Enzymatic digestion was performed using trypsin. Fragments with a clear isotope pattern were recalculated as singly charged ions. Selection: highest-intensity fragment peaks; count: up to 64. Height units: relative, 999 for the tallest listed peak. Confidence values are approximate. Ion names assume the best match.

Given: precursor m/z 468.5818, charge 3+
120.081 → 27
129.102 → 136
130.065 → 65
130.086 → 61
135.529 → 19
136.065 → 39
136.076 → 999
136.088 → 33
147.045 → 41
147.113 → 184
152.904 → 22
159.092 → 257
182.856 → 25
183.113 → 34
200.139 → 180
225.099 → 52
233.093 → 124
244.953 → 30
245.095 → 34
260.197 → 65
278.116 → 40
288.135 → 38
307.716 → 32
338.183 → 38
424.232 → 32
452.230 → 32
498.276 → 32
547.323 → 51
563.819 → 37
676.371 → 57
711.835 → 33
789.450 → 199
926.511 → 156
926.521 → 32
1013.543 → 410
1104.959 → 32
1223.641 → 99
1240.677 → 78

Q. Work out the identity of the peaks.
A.
129.102,y1-H2O
130.086,y1-NH3
136.076,Y immonium
147.113,y1
159.092,W immonium
225.099,internal SH
260.197,y2
278.116,b2
288.135,internal TW
338.183,internal ISH
498.276,y8-H2O++
547.323,y4
563.819,y9++
676.371,y5
789.450,y6
926.511,y7
1013.543,y8
1223.641,y10-NH3
1240.677,y10

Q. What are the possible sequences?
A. {"YNISHLETWIK": 0.99}

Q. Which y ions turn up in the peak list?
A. y1, y2, y4, y5, y6, y7, y8, y9 and y10.